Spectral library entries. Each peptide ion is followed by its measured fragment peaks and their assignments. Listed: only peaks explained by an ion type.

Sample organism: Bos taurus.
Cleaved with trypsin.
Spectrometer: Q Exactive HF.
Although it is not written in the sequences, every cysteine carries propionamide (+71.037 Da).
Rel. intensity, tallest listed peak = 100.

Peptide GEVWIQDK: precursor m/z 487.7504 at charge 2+
72.081   100 imm V
84.045   29 imm E-18
84.081   19 imm K-17
86.097   95 imm L/I
101.071   17 imm Q
102.055   17 imm E
129.102   39 y_1-18
130.087   17 y_1-17
147.113   41 y_1
159.076   36 a_2
159.091   14 imm W
187.071   59 b_2
244.093   6 QD internal
262.141   12 y_2
300.169   4 WI internal
372.188   16 y_3-18
373.172   13 y_3-17
390.197   14 y_3
503.281   38 y_4
689.361   46 y_5
788.429   14 y_6
Confidence: 99%